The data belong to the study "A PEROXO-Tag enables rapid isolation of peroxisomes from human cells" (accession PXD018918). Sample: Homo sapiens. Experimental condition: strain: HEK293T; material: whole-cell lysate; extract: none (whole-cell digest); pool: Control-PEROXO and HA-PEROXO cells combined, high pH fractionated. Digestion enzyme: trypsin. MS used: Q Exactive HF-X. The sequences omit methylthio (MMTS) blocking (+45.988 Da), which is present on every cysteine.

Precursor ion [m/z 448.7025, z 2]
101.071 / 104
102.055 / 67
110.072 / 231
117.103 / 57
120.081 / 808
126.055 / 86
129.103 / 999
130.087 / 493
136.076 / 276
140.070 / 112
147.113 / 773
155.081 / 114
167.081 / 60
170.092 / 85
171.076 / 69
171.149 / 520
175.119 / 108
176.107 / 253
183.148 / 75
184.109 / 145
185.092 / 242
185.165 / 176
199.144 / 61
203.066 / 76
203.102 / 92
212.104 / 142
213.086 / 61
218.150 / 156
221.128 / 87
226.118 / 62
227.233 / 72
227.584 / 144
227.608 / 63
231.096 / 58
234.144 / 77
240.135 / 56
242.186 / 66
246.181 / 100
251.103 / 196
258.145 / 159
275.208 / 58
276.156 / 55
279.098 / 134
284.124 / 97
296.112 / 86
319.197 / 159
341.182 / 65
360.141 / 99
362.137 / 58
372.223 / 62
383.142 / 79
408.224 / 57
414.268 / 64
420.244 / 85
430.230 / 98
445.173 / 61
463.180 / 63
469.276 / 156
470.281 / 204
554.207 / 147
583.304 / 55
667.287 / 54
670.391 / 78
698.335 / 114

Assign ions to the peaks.
  101.071 a1
  129.103 y1-H2O
  130.087 y1-NH3
  147.113 y1
  212.104 b2-H2O
  213.086 b2-NH3
  296.112 y2
  383.142 y3
  554.207 y5
  667.287 y6

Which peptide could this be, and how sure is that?
1. QTIGNSCK (very strong, 99%)

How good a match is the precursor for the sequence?
The calculated m/z comes out at 448.7019, for an error of +1.4 ppm.

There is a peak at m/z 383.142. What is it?
m/z 383.142: y3, the last 3 residues (SCK), charge 1+.

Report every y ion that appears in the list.
y1, y2, y3, y5 and y6.

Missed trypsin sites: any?
Zero missed sites.